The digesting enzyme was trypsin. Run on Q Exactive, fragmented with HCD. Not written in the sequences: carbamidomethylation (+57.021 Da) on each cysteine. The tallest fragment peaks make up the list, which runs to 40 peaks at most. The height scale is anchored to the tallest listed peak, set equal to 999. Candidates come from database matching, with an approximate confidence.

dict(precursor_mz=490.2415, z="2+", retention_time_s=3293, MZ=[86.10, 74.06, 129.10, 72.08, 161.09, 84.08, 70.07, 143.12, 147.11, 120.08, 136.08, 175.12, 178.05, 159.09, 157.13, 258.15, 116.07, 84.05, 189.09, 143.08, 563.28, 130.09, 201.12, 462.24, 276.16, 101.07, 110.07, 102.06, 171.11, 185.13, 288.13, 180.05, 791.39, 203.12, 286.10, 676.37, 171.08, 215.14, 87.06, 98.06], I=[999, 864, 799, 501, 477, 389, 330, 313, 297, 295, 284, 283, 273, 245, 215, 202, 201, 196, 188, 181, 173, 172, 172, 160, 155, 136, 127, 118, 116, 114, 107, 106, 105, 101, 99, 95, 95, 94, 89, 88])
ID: TSDLTWEK [high]
Chemical formula: C43H66N10O16; Theoretical neutral mass: 978.4658 Da; Cleavages seen: 6 of 7; Observed mass: 978.468 Da; Stretches of unproven order: T1-S2
Interpreted peaks:
86.10	imm L/I
74.06	a1
129.10	y1-H2O
161.09	a2
84.08	imm K-NH3
147.11	y1
159.09	imm W
258.15	y2-H2O
84.05	imm E-H2O
189.09	b2
563.28	y4
130.09	y1-NH3
462.24	y3
276.16	y2
102.06	imm E
288.13	int(TW)
791.39	y6
286.10	b3-H2O
676.37	y5
171.08	b2-H2O
215.14	int(LT)